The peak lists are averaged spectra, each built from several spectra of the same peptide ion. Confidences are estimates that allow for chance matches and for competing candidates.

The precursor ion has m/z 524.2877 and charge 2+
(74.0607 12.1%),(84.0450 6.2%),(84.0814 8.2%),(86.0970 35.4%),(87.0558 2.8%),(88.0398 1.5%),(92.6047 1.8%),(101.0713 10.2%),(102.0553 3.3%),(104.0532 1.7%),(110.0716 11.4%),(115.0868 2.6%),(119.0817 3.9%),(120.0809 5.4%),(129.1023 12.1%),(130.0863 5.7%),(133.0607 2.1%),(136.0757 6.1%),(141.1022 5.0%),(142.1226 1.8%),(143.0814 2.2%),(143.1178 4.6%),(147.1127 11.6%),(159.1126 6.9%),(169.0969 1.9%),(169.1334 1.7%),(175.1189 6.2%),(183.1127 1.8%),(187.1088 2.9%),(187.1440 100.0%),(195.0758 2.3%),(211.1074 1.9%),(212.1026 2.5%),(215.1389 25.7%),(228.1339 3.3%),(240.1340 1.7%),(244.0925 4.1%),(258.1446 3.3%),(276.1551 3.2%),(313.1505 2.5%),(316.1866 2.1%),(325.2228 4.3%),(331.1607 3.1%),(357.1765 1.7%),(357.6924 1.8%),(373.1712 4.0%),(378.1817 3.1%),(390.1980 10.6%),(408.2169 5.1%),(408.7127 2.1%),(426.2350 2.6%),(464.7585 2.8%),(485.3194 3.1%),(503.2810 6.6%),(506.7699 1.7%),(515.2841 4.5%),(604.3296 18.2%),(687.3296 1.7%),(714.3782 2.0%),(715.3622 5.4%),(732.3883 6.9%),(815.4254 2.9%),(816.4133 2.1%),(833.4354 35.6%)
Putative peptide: TLTQTLNEK
Posterior probability: 99%
Modifications: none | Molecular formula: C44H78N12O17 | Theoretical neutral mass: 1046.5608 Da | Explained intensity: 80% | Species: Escherichia coli
Peak assignments:
(74.0607 12.1%) "a_1",(84.0450 6.2%) "E-H2O immonium",(84.0814 8.2%) "K-NH3 immonium",(86.0970 35.4%) "L/I immonium",(87.0558 2.8%) "N immonium",(88.0398 1.5%) "?",(92.6047 1.8%) "?",(101.0713 10.2%) "Q immonium",(102.0553 3.3%) "E immonium",(104.0532 1.7%) "?",(110.0716 11.4%) "?",(115.0868 2.6%) "?",(119.0817 3.9%) "?",(120.0809 5.4%) "?",(129.1023 12.1%) "y_1-H2O",(130.0863 5.7%) "y_1-NH3",(133.0607 2.1%) "?",(136.0757 6.1%) "?",(141.1022 5.0%) "?",(142.1226 1.8%) "?",(143.0814 2.2%) "?",(143.1178 4.6%) "?",(147.1127 11.6%) "y_1",(159.1126 6.9%) "?",(169.0969 1.9%) "?",(169.1334 1.7%) "?",(175.1189 6.2%) "?",(183.1127 1.8%) "?",(187.1088 2.9%) "?",(187.1440 100.0%) "a_2",(195.0758 2.3%) "?",(211.1074 1.9%) "?",(212.1026 2.5%) "?",(215.1389 25.7%) "b_2",(228.1339 3.3%) "internal LN",(240.1340 1.7%) "?",(244.0925 4.1%) "internal NE",(258.1446 3.3%) "y_2-H2O",(276.1551 3.2%) "y_2",(313.1505 2.5%) "internal TQT-H2O",(316.1866 2.1%) "b_3",(325.2228 4.3%) "?",(331.1607 3.1%) "internal TQT",(357.1765 1.7%) "internal LNE",(357.6924 1.8%) "y_6-H2O²⁺",(373.1712 4.0%) "y_3-NH3",(378.1817 3.1%) "?",(390.1980 10.6%) "y_3",(408.2169 5.1%) "y_7-H2O²⁺",(408.7127 2.1%) "y_7-NH3²⁺",(426.2350 2.6%) "b_4-H2O",(464.7585 2.8%) "y_8-H2O²⁺",(485.3194 3.1%) "?",(503.2810 6.6%) "y_4",(506.7699 1.7%) "?",(515.2841 4.5%) "parent-H2O²⁺",(604.3296 18.2%) "y_5",(687.3296 1.7%) "?",(714.3782 2.0%) "y_6-H2O",(715.3622 5.4%) "y_6-NH3",(732.3883 6.9%) "y_6",(815.4254 2.9%) "y_7-H2O",(816.4133 2.1%) "y_7-NH3",(833.4354 35.6%) "y_7"

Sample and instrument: The sample was sourced from Escherichia coli. Fragment ions were generated by HCD.